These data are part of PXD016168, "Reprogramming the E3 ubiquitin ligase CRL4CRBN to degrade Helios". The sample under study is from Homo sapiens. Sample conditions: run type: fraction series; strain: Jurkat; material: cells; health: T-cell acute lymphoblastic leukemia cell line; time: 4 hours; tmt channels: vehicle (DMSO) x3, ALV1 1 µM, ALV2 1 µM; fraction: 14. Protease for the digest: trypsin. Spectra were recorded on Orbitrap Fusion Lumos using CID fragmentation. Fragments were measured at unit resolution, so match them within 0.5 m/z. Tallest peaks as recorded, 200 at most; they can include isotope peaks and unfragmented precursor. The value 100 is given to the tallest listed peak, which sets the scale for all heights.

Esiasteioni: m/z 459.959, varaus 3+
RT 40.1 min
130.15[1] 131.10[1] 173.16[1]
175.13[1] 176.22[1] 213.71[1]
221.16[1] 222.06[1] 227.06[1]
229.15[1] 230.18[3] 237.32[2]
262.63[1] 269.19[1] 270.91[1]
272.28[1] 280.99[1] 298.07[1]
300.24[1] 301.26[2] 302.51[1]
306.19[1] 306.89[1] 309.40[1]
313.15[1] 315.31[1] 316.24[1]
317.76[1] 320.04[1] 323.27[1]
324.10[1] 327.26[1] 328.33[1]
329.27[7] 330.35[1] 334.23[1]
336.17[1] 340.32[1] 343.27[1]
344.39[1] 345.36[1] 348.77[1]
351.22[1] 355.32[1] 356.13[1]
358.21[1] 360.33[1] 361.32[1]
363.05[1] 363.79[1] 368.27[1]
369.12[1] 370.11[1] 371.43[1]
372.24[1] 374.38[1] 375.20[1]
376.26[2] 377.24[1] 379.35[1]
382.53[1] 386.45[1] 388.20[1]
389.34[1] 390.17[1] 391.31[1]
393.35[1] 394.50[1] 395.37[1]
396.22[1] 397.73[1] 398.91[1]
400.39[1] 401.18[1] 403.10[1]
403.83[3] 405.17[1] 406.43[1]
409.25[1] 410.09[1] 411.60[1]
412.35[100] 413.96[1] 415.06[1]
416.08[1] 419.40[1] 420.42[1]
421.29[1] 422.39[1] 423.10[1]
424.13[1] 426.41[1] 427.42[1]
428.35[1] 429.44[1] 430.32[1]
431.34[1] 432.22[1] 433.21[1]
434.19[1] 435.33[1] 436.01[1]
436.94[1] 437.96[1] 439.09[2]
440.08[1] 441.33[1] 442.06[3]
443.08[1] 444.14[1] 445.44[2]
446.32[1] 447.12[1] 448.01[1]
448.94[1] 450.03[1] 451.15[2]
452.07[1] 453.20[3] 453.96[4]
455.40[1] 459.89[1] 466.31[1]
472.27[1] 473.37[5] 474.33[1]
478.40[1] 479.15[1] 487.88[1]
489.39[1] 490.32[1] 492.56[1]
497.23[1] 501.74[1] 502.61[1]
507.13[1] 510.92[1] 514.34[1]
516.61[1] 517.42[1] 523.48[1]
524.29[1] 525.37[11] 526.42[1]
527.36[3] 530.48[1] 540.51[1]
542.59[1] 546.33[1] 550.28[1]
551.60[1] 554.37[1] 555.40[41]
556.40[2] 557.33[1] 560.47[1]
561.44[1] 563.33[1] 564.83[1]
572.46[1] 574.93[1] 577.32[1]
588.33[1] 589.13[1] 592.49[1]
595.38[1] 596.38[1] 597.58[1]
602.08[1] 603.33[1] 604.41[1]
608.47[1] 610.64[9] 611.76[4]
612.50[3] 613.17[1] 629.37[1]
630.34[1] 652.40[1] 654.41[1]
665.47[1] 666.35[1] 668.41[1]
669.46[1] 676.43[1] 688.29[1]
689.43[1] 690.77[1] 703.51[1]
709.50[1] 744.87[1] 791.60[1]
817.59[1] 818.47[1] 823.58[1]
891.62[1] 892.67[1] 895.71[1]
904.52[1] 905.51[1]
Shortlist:
1. (tmt)-VPEPPRPK(tmt) 99%
Modifications: a TMT 6/10/11-plex tag on the N-terminus and a TMT 6/10/11-plex tag on K8
Calculated mass: 1376.8546 Da
Backbone bonds with an ion: 3 of 7
From protein: Helicase SRCAP (SRCAP, Q6ZRS2)
Organism: Homo sapiens
Neutral mass: 1376.855 Da
Ion assignments: 329.27: b1; 412.35: y5^2+; 453.20: b6^2+; 473.37: y2; 474.33: y2 M+1; 525.37: y7^2+; 527.36: a3; 555.40: b3; 556.40: b3 M+1; 612.50: y3-NH3